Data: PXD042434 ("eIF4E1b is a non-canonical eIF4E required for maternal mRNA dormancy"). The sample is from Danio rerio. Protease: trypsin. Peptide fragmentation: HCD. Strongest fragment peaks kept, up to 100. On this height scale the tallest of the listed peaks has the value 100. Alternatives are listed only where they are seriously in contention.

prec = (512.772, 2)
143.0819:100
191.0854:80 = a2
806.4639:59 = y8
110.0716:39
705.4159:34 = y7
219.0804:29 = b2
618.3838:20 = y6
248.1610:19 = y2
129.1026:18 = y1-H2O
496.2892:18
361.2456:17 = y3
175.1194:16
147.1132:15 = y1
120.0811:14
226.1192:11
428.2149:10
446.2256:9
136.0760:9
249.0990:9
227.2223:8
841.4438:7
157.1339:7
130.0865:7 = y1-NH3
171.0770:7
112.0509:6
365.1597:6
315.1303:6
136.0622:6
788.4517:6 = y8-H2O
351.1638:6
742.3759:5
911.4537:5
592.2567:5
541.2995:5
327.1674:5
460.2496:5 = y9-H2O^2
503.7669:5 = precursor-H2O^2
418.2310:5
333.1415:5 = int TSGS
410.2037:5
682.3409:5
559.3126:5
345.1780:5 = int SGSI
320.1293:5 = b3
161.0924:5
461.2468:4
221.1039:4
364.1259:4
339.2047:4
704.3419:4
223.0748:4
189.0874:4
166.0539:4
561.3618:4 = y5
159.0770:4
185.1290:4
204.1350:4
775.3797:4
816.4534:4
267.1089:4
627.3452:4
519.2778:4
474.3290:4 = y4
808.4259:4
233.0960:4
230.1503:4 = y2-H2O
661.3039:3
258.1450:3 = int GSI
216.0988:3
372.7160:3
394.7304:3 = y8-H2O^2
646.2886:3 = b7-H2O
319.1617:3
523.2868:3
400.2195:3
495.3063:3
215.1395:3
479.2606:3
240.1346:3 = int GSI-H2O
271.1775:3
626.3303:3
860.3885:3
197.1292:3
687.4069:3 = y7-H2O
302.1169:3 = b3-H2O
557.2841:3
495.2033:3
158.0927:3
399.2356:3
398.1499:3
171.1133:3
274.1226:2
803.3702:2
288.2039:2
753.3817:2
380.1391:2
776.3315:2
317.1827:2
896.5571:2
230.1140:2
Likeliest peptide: SMTSGSIITK, 99%
Share of listed intensity explained: 42%
Bonds covered: 8 of 9
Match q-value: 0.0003
Species: Danio rerio
Order not shown by the fragments: S1-M2